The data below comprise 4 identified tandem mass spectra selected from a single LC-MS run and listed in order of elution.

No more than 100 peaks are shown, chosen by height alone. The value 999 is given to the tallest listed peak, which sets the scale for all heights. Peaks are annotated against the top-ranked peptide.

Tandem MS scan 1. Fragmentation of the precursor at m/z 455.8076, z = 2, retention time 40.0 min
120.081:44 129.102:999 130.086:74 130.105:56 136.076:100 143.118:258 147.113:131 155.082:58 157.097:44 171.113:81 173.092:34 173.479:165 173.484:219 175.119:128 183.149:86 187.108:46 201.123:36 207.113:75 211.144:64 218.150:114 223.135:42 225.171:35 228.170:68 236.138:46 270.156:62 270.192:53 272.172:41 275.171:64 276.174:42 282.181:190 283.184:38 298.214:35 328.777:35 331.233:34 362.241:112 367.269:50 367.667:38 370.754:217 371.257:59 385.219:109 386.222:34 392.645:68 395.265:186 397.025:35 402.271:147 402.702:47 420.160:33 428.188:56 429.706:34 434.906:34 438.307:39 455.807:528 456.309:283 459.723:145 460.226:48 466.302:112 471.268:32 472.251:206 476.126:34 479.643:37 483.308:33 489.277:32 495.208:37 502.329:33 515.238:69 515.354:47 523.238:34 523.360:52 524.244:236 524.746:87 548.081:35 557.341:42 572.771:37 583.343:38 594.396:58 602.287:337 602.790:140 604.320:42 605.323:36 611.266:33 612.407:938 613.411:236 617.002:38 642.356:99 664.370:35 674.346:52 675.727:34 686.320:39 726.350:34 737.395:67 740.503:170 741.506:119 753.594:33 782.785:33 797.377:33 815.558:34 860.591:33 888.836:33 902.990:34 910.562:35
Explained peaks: y1 147.113, y2 218.150, y3 331.233, y4 402.271, y5 515.354, y6 612.407, y7 740.503, y7²⁺ 370.754, b2 171.113, y1-H2O 129.102, y1-NH3 130.086, y2-NH3 201.123, y7-NH3²⁺ 362.241, b3-NH3 282.181, a2 143.118, p²⁺ 455.807, int(IAL) 298.214, int(PIAL) 395.265, int(VKPI) 438.307, int(PIALA) 466.302, y1-H2O isotope 130.105, b3-NH3 isotope 283.184, y7²⁺ isotope 371.257, p²⁺ isotope 456.309, y6 isotope 613.411, y7 isotope 741.506
ID: AVKPIALAK
Probability correct: 99%
Runners-up: none close

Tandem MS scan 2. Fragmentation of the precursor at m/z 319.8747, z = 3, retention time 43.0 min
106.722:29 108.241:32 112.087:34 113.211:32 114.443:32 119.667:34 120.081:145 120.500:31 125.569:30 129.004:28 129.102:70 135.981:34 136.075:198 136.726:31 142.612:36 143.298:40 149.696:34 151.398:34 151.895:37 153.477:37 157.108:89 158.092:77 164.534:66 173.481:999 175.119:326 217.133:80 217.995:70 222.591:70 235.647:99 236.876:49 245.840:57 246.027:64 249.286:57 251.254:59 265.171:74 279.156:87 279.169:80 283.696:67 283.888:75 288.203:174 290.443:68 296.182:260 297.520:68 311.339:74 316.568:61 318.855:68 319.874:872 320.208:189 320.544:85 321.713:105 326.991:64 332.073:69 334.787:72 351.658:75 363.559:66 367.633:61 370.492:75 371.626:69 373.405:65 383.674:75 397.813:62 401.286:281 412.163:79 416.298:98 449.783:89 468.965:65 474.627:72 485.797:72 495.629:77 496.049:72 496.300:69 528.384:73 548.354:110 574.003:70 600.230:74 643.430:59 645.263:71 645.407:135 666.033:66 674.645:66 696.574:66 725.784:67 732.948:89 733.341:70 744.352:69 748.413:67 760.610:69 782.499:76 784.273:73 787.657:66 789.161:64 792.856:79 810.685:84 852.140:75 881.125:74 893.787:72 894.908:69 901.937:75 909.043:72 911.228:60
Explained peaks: y1 175.119, y2 288.203, y3 401.286, y4 548.354, y5 645.407, b2²⁺ 157.108, b4²⁺ 279.169, y1-NH3 158.092, b2-NH3 296.182, p³⁺ 319.874, imm. R-NH3 112.087, imm. F 120.081, p³⁺ isotope 320.208, p³⁺ 2nd isotope 320.544
ID: RRPFLIR
Probability correct: 99%
Runners-up: none close

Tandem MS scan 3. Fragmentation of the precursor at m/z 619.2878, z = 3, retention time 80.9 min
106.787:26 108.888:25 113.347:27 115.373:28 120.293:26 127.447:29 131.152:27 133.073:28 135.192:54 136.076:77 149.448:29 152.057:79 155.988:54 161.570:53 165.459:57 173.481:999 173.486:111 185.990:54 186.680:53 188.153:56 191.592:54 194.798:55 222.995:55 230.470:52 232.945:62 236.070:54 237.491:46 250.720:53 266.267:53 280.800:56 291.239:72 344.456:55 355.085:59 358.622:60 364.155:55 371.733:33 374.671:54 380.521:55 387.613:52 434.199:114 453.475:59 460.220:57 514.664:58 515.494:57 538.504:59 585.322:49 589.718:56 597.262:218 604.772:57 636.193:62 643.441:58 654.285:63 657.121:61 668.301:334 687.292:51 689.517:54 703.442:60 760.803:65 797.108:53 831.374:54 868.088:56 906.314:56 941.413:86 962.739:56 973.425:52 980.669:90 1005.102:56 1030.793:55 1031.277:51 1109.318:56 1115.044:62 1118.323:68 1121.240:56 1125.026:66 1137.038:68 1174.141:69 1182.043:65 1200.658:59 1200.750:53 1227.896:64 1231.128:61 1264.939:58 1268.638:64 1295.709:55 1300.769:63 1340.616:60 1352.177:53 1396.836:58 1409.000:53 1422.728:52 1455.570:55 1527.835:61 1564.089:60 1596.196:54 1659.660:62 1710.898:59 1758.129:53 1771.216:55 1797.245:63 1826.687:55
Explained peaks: y4 434.199, y5 597.262, y6 668.301, y8 941.413, imm. Y 136.076
ID: ETNADITIGC[+57.0215]IAYGSDR
Probability correct: 90%
Runners-up: none close

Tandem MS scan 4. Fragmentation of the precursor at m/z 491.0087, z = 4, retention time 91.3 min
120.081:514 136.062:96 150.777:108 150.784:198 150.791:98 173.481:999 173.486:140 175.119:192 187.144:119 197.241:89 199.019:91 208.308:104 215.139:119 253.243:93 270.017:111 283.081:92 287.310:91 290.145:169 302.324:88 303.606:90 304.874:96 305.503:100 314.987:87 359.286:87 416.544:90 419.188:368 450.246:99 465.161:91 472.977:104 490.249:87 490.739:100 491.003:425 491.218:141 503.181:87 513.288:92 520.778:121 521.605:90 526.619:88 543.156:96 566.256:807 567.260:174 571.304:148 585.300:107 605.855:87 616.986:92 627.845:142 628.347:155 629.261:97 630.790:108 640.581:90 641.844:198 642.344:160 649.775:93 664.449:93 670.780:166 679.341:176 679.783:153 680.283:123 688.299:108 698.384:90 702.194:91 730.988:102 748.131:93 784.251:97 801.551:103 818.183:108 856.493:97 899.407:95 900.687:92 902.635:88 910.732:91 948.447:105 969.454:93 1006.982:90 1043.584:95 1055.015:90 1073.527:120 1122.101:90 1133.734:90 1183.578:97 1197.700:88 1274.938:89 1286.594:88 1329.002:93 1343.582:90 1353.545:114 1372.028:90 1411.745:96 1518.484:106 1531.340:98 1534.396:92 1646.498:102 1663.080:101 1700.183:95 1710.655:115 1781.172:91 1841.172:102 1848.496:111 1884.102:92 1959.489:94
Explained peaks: y1 175.119, y2 290.145, y3 419.188, y4 566.256, y5 679.341, b2 215.139, b10²⁺ 585.300, b11²⁺ 641.844, b12²⁺ 698.384, a2 187.144, imm. F 120.081, y4 isotope 567.260, b11²⁺ isotope 642.344
ID: LTELANKHDFLIFEDR
Probability correct: 90%
Runners-up: none close

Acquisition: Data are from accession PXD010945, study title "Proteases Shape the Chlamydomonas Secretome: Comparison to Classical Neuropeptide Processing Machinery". Sampled organism(s): Chlamydomonas reinhardtii. Recorded for this sample: material: soluble secretome of mating gametes; extract: SDS-PAGE gel slice, tryptic digest. The proteins underwent trypsin digestion. Recorded with HCD fragmentation (instrument: Orbitrap Fusion).